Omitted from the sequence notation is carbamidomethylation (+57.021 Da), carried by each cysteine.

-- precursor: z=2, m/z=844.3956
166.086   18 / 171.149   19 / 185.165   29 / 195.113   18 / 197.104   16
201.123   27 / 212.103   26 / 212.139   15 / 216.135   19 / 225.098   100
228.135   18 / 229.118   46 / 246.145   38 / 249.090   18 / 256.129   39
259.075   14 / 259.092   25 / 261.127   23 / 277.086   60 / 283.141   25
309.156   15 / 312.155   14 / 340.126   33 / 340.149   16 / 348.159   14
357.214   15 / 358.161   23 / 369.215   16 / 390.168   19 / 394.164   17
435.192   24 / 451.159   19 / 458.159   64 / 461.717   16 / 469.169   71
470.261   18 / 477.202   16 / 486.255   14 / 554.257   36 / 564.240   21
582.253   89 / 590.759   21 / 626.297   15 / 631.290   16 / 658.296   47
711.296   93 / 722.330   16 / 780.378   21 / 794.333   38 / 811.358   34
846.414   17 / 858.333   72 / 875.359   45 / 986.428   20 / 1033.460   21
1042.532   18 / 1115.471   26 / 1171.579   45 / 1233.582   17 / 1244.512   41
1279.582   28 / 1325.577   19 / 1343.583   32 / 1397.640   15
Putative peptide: HSDEIEM[Oxidation]KEEVVLN (confident, 99%)
Chemical formula: C70H114N18O28S
Calculated mass: 1686.7771 Da
Precursor mass error: -0.2 ppm
Bond coverage: 11 of 13
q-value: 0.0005
Species: Caenorhabditis elegans
Residues the ladder does not order: H1-S2, L13-N14
Identified fragments:
166.086   18 n/a / 171.149   19 n/a / 185.165   29 n/a / 195.113   18 n/a / 197.104   16 a2
201.123   27 n/a / 212.103   26 n/a / 212.139   15 n/a / 216.135   19 n/a / 225.098   100 b2
228.135   18 y2-H2O / 229.118   46 y2-NH3 / 246.145   38 y2 / 249.090   18 n/a / 256.129   39 n/a
259.075   14 n/a / 259.092   25 n/a / 261.127   23 n/a / 277.086   60 n/a / 283.141   25 n/a
309.156   15 n/a / 312.155   14 n/a / 340.126   33 b3 / 340.149   16 internal-DEI-H2O / 348.159   14 n/a
357.214   15 n/a / 358.161   23 internal-DEI / 369.215   16 n/a / 390.168   19 internal-IEM[Oxidation] / 394.164   17 n/a
435.192   24 n/a / 451.159   19 b4-H2O / 458.159   64 n/a / 461.717   16 n/a / 469.169   71 b4
470.261   18 n/a / 477.202   16 n/a / 486.255   14 internal-KEEV / 554.257   36 a5 / 564.240   21 b5-H2O
582.253   89 b5 / 590.759   21 n/a / 626.297   15 n/a / 631.290   16 n/a / 658.296   47 n/a
711.296   93 b6 / 722.330   16 n/a / 780.378   21 n/a / 794.333   38 b7-CH4SO / 811.358   34 n/a
846.414   17 n/a / 858.333   72 b7 / 875.359   45 n/a / 986.428   20 b8 / 1033.460   21 n/a
1042.532   18 n/a / 1115.471   26 b9 / 1171.579   45 n/a / 1233.582   17 n/a / 1244.512   41 b10
1279.582   28 b11-CH4SO / 1325.577   19 b11-H2O / 1343.583   32 b11 / 1397.640   15 n/a

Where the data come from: Sample origin: Caenorhabditis elegans. Proteolysis was carried out with chymotrypsin.